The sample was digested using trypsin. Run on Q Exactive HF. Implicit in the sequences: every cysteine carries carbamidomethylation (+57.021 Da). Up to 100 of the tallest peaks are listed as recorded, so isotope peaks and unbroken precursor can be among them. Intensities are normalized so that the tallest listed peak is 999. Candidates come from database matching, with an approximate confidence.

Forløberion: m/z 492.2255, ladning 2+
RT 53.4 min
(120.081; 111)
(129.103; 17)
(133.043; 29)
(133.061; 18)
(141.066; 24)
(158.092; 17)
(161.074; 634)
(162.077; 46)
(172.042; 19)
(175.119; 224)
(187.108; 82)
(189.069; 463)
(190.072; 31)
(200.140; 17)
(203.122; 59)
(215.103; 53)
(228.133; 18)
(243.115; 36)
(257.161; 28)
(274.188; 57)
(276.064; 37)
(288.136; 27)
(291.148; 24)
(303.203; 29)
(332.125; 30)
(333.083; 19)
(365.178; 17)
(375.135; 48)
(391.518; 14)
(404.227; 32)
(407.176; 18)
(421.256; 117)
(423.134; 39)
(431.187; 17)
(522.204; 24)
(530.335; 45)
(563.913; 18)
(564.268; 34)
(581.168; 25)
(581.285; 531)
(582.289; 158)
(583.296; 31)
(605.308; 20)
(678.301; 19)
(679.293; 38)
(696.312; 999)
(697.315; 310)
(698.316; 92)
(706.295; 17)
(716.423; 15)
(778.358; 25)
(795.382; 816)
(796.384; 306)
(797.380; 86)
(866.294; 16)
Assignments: [(175.119, "y1+ +R"), (274.188, "y2+ +V"), (421.256, "y3+ +F"), (581.285, "y4+ +C"), (291.148, "y4++"), (696.312, "y5+ +D"), (795.382, "y6+ +V"), (189.069, "b2+ +GM"), (288.136, "b3+ +V"), (158.092, "y1-NH3+"), (257.161, "y2-NH3+"), (404.227, "y3-NH3+"), (678.301, "y5-H2O+"), (679.293, "y5-NH3+"), (778.358, "y6-NH3+"), (161.074, "a2+"), (187.108, "internal VD-CO"), (215.103, "internal VD"), (276.064, "internal DC"), (375.135, "internal VDC"), (407.176, "internal CFV"), (423.134, "internal DCF"), (522.204, "internal VDCF"), (120.081, "Imm-F"), (133.043, "Imm-C(cam)"), (162.077, "a2+ M+1"), (190.072, "b2+ M+1"), (582.289, "y4+ M+1"), (583.296, "y4+ M+2"), (697.315, "y5+ M+1"), (698.316, "y5+ M+2"), (796.384, "y6+ M+1"), (797.380, "y6+ M+2")]
Sequence: GMVDCFVR (very high, 99%)
PTMs: only the fixed ones
Molecular formula: C41H66N12O12S2
Monoisotopic mass: 982.4365 Da
Precursor mass error: -0.0 ppm
Explained intensity: 91%
Neutral mass: 982.436 Da